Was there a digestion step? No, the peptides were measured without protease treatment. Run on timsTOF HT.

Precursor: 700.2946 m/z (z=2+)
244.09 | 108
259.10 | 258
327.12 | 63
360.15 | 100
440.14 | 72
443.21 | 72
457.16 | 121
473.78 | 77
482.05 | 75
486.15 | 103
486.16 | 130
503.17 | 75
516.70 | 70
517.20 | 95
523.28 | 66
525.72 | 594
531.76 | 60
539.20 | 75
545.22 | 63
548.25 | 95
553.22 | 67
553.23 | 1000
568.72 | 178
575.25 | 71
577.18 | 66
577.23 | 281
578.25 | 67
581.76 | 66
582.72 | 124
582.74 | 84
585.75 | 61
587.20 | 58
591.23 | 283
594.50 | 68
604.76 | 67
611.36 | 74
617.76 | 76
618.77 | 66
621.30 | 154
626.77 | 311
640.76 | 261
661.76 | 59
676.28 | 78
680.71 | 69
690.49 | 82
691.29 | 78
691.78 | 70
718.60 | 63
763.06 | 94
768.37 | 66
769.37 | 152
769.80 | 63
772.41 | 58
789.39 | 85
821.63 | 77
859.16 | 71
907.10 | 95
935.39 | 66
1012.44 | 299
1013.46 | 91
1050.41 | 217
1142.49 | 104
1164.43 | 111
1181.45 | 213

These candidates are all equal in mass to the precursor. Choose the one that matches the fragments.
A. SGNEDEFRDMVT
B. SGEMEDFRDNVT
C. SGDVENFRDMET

SGNEDEFRDMVT, listed as A.

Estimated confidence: 0.99
Ion assignments: 259.10 b3; 486.15 b5-17; 503.17 b5; 516.70 b9-18^2+; 517.20 b9-17^2+; 525.72 b9^2+; 582.72 b10-17^2+; 591.23 b10^2+; 621.30 y5; 640.76 b11^2+; 691.29 parent-18^2+; 691.78 parent-17^2+; 768.37 y6; 935.39 b8; 1012.44 y8; 1050.41 b9; 1164.43 b10-17; 1181.45 b10